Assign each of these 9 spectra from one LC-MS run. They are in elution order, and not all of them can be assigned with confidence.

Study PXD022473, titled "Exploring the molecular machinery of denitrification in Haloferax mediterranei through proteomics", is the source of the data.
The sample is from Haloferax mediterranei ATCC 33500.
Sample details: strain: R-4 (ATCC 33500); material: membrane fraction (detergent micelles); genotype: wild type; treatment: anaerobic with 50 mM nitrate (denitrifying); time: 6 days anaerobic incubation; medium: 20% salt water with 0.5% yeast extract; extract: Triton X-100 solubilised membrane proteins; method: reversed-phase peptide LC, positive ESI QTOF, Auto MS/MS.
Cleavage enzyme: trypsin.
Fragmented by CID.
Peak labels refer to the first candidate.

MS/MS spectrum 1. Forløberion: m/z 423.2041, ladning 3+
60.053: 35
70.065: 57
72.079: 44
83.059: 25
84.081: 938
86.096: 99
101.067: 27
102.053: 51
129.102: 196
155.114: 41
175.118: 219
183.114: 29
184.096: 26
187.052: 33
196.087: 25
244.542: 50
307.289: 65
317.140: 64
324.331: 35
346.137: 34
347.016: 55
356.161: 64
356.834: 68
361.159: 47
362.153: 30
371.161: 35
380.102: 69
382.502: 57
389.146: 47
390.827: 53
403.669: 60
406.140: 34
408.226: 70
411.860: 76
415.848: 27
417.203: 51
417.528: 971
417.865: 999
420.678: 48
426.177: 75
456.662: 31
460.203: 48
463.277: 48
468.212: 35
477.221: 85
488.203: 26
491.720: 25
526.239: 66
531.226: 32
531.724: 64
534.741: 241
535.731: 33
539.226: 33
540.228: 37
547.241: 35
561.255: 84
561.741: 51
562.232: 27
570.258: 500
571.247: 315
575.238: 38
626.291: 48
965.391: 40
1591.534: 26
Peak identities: y1+ 175.118, y6++ 420.678, y7++ 477.221, y8++ 534.741, y9++ 570.258, b6++ 362.153, b7++ 426.177, b9++ 547.241, y7-H2O++ 468.212, y9-H2O++ 561.255, y9-NH3++ 561.741, b2-NH3+ 183.114, parent-H2O+++ 417.203, parent-NH3+++ 417.528, Imm-K-NH3 84.081, Imm-L/I 86.096, parent-NH3+++ M+1 417.865
Hits:
  KADIEQQIER and a calcium ion in place of two protons (+37.947 Da), position not fixed by the fragments, very likely, 90%
Protein's organism: Haloferax mediterranei
Measured neutral mass: 1266.590 Da

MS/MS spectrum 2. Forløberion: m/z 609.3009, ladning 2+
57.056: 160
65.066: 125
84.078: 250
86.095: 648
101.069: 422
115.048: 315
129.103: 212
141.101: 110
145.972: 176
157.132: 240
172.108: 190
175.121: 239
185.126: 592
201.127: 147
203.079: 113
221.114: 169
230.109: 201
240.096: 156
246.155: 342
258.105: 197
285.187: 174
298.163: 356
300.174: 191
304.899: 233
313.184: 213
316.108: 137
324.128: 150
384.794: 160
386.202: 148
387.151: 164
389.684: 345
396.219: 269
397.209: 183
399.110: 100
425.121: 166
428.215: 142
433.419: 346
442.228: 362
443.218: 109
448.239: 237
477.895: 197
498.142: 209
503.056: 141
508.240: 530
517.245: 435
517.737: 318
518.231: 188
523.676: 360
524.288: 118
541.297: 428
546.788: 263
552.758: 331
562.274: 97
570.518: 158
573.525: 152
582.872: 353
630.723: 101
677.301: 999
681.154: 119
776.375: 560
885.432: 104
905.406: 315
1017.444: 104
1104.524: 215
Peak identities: y1+ 175.121, y2+ 246.155, y4+ 448.239, y5+ 562.274, y6+ 677.301, y7+ 776.375, y8+ 905.406, y9++ 517.245, y10+ 1104.524, y10++ 552.758, b2+ 185.126, b3+ 313.184, b4+ 442.228, b5+ 541.297, y9-H2O++ 508.240, a2+ 157.132, a3+ 285.187, internal AQEV 428.215, Imm-L/I 86.095, Imm-Q 101.069
Hits:
  IAQEVN(deam)NAMAR, very likely, 90%
  IAQEVNN(deam)AMAR, long shot, 5%
Mods: deamidation on N6
Error: +0.2 ppm
Protein's organism: Haloferax mediterranei
Measured neutral mass: 1216.587 Da

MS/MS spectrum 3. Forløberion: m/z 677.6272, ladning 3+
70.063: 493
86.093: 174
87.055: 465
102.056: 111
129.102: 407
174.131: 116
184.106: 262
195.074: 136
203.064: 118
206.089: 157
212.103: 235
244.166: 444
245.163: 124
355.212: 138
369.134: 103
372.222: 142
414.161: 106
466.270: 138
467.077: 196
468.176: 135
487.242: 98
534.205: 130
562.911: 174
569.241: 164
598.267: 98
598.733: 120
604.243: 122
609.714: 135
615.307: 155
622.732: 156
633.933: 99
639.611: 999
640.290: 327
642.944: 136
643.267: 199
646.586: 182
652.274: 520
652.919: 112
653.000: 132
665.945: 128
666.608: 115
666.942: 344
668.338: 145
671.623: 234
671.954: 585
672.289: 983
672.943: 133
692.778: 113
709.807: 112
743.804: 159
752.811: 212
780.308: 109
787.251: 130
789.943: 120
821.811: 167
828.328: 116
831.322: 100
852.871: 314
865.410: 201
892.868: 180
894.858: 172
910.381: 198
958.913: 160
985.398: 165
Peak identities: y2+ 244.166, y3+ 372.222, y5+ 615.307, y7+ 865.410, y13++ 752.811, y15++ 852.871, y16++ 910.381, y17++ 958.913, y17+++ 639.611, b2+ 212.103, b4+ 414.161, y1-H2O+ 129.102, y13-H2O++ 743.804, b2-NH3+ 195.074, a1+ 87.055, a2+ 184.106, parent-H2O+++ 671.623, parent-NH3+++ 671.954, Imm-P 70.063, parent-NH3+++ M+1 672.289
Hits:
  NPDSLSSQEAVSYQDQPK and a calcium ion in place of two protons (+37.947 Da), position not fixed by the fragments, very likely, 90%
Protein's organism: Haloferax mediterranei
Measured neutral mass: 2029.860 Da

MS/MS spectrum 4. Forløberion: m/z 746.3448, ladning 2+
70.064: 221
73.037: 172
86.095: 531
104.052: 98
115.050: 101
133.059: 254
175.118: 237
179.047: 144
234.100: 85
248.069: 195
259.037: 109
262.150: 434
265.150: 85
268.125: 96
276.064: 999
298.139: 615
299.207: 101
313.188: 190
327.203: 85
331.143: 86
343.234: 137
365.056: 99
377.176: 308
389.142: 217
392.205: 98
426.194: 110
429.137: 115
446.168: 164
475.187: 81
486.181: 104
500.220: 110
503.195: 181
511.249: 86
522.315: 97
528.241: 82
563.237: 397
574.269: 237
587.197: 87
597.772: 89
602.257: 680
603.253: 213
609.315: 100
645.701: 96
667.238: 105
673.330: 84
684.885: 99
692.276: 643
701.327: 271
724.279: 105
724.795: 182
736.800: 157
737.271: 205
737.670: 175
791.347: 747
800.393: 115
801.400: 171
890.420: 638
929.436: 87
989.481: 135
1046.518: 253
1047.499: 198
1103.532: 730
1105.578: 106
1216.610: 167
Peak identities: y1+ 175.118, y2+ 262.150, y3+ 377.176, y5+ 563.237, y6+ 692.276, y7+ 791.347, y8+ 890.420, y9+ 989.481, y10+ 1046.518, y11+ 1103.532, y12+ 1216.610, b2+ 276.064, b3+ 389.142, b4+ 446.168, b5+ 503.195, b6+ 602.257, b7+ 701.327, b8+ 800.393, b9+ 929.436, a2+ 248.069, a7+ 673.330, internal GG 115.050, internal GGVV 313.188, internal LGGV 327.203, internal C(cam)LG 331.143, Imm-L/I 86.095
Hits:
  DC(cam)LGGVVVEGEN(deam)SR, near certain, 99%
Mods: carbamidomethylation on C2 and deamidation on N12
Error: +5.3 ppm
Protein's organism: Haloferax mediterranei
Measured neutral mass: 1490.675 Da

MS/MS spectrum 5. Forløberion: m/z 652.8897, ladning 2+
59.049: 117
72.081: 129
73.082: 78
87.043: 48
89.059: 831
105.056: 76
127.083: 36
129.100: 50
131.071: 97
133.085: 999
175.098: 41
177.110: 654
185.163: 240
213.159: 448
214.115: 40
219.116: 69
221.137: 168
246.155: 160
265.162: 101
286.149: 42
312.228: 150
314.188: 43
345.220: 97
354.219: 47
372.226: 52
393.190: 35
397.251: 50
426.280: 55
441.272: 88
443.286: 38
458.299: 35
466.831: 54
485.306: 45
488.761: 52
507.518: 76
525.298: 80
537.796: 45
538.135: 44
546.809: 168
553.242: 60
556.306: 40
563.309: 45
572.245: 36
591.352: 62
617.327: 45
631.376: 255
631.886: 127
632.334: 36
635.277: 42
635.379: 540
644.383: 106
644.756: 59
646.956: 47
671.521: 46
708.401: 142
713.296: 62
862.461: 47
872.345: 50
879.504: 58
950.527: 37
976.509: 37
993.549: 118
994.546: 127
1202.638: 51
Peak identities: y2+ 246.155, y3+ 345.220, y6+ 708.401, y7+ 879.504, y8+ 993.549, y9++ 546.809, b2+ 213.159, b3+ 312.228, y8-NH3+ 976.509, y8-NH3++ 488.761, a2+ 185.163, Imm-V 72.081, y8+ M+1 994.546
Hits:
  LVVNK(carb)SYLVAR, very likely, 90%
Mods: carbamylation on K5
Error: +2.8 ppm
Protein's organism: Haloferax mediterranei
Measured neutral mass: 1303.765 Da

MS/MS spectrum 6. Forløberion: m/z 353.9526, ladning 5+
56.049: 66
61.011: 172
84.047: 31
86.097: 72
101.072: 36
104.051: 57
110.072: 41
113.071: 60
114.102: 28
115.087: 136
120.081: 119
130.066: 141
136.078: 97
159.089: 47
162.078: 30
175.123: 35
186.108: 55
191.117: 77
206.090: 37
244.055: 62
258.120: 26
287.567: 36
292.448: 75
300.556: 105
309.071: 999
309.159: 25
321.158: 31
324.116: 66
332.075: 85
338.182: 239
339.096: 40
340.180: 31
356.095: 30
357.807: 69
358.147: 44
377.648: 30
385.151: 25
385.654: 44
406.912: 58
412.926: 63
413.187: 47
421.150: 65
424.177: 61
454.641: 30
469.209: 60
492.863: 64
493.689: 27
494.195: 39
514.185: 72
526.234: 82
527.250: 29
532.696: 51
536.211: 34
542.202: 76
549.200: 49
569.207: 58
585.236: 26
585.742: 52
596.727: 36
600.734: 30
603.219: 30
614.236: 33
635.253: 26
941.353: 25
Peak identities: y2+ 338.182, y3+ 469.209, y4+ 526.234, y9++ 532.696, y10++ 596.727, y12+++ 492.863, b10++ 585.236, y2-NH3+ 321.158, a2+ 115.087, internal FHQ 413.187, Imm-M 104.051, Imm-H 110.072, Imm-F 120.081, Imm-Y 136.078, Imm-W 159.089
Hits:
  AAFFHQGDWAAGMYR + a potassium ion in place of a proton (+37.956 Da) (site open), long shot, 35%
  another sequence or form, likely, 65%
Measured neutral mass: 1764.727 Da

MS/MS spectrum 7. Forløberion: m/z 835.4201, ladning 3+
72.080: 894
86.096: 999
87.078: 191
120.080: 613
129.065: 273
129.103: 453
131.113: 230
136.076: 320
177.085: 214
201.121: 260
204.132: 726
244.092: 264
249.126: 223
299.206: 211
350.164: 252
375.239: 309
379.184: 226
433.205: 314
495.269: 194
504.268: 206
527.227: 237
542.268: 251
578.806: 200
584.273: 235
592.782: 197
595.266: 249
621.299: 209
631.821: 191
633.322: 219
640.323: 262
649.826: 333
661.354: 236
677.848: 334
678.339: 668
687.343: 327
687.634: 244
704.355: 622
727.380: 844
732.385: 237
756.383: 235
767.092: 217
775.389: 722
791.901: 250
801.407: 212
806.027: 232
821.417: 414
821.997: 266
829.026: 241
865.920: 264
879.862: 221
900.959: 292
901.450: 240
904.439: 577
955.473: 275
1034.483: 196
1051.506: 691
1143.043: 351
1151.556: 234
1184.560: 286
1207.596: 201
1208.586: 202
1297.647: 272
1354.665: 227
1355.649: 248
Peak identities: y2+ 204.132, y3+ 375.239, y4+ 504.268, y5+ 633.322, y6+ 704.355, y7+ 775.389, y8+ 904.439, y9+ 1051.506, y11+ 1207.596, b2+ 129.065, b3+ 244.092, b10+ 955.473, b13+ 1184.560, b13++ 592.782, b14+ 1297.647, b15+ 1354.665, b15++ 677.848, b16++ 727.380, b19++ 900.959, y1-H2O+ 129.103, y6-NH3+ 687.343, y9-NH3+ 1034.483, b14-H2O++ 640.323, b17-H2O++ 791.901, internal GVFE 433.205, Imm-V 72.080, Imm-L/I 86.096, Imm-F 120.080, Imm-Y 136.076
Hits:
  GADIVYHAAGATGLGVFEAAEEK(carb)GK, very likely, 90%
Mods: carbamylation on K23
Error: +1.7 ppm
Protein's organism: Haloferax mediterranei
Measured neutral mass: 2503.238 Da

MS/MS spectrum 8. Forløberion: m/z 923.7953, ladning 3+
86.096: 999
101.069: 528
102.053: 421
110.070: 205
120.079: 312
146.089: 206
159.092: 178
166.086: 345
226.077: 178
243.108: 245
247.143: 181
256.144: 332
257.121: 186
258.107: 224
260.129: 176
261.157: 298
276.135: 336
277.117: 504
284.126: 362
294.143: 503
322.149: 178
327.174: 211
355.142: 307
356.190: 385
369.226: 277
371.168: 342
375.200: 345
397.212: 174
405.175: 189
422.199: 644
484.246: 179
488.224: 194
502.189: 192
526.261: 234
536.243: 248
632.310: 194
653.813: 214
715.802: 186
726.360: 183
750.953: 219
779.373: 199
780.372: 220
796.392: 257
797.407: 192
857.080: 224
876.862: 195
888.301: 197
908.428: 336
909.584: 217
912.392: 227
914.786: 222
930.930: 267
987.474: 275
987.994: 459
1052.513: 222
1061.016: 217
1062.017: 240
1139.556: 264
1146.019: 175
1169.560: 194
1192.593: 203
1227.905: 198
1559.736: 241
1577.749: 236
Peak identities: y1+ 166.086, y2+ 294.143, y3+ 422.199, y4+ 536.243, y6+ 796.392, y9+ 1192.593, b15+ 1577.749, b17++ 930.930, b18++ 987.474, b19++ 1061.016, y2-NH3+ 277.117, y3-NH3+ 405.175, y5-NH3+ 632.310, y6-NH3+ 779.373, y20-NH3++ 1169.560, b3-H2O+ 284.126, b4-H2O+ 397.212, b15-H2O+ 1559.736, b15-H2O++ 780.372, b19-NH3++ 1052.513, a1+ 102.053, internal NQ 243.108, internal QQ 257.121, internal QE 258.107, internal IF 261.157, internal LNQ 356.190, internal FLN 375.200, internal LNQQ 484.246, Imm-L/I 86.096, Imm-Q 101.069, Imm-H 110.070, Imm-F 120.079, Imm-W 159.092
Hits:
  EATLQEANALAHEQAPWIFLNQQF, very likely, 90%
Mods: none
Error: +3.0 ppm
Protein's organism: Haloferax mediterranei
Measured neutral mass: 2768.364 Da

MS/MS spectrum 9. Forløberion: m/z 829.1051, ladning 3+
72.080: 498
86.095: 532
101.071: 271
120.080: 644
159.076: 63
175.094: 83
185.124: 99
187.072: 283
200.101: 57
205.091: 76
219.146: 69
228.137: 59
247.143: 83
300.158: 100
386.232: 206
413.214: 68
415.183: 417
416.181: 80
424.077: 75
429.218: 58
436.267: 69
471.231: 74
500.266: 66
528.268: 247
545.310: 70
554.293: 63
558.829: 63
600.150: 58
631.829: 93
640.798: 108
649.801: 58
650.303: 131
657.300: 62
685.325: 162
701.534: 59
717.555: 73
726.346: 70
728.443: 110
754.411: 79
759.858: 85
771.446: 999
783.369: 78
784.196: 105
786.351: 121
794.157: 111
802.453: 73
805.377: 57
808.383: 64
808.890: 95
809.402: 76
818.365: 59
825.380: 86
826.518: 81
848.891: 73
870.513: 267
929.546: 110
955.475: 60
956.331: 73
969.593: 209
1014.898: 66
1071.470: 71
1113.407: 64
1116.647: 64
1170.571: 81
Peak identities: y6+ 771.446, y6++ 386.232, y7+ 870.513, y8+ 969.593, y9+ 1116.647, y9++ 558.829, b2+ 187.072, b3+ 300.158, b4+ 415.183, b5+ 528.268, b6+ 657.300, b7+ 786.351, b10+ 1071.470, b11+ 1170.571, y6-NH3+ 754.411, a2+ 159.076, internal VQ 228.137, internal FV 247.143, Imm-V 72.080, Imm-L/I 86.095, Imm-Q 101.071, Imm-F 120.080
Hits:
  DALDIEEGDLVQAFVVPIK(carb)QSR, very likely, 90%
Mods: carbamylation on K19
Error: +3.0 ppm
Protein's organism: Haloferax mediterranei
Measured neutral mass: 2484.293 Da